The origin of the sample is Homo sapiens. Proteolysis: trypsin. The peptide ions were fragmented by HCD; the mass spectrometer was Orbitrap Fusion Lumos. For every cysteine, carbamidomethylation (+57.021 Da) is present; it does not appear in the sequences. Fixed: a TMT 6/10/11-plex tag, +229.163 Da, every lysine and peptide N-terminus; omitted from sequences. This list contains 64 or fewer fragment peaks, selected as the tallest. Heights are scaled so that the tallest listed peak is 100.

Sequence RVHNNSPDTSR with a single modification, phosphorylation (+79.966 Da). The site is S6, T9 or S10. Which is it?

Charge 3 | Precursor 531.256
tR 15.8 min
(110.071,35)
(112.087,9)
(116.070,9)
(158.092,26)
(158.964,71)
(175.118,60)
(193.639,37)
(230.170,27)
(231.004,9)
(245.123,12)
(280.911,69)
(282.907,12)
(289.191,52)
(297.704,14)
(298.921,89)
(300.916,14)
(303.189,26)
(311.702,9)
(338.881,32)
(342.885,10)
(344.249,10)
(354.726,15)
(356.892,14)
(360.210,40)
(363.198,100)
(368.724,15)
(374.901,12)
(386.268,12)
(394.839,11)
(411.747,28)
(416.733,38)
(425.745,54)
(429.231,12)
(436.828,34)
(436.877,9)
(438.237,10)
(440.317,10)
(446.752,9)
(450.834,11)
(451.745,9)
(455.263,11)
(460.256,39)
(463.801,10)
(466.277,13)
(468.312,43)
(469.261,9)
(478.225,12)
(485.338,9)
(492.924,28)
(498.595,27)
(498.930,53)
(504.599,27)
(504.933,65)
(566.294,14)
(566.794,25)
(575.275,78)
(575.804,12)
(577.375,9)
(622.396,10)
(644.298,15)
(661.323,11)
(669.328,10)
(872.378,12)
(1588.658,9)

The position is S6, as in RVHNNS(+79.97)PDTSR. y3 at 363.198, y4 at 478.225 and y5 at 575.275 can be matched with the modification on S6, but not with it on T9. For y3 at 363.198, y4 at 478.225 and y5 at 575.275, S6 gives a match and placement on S10 gives none.

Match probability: 99%
Identified fragments:
m/z 363.198: y3
m/z 575.275: y5
m/z 175.118: y1
m/z 425.745: b5^2+
m/z 468.312: b2-NH3
m/z 360.210: b4-NH3^2+
m/z 460.256: b6-H3PO4^2+
m/z 193.639: b1^2+
m/z 110.071: Imm-H
m/z 498.595: prec-H3PO4^3+
m/z 230.170: cleaved tag
m/z 303.189: b3-NH3^2+
m/z 158.092: y1-NH3
m/z 644.298: y6-H3PO4
m/z 368.724: b4^2+
m/z 566.294: b8-H3PO4^2+
m/z 245.123: y2-NH3
m/z 386.268: b1
m/z 478.225: y4
m/z 872.378: y8-H3PO4
m/z 622.396: b3
m/z 311.702: b3^2+
m/z 485.338: b2
m/z 112.087: Imm-R-NH3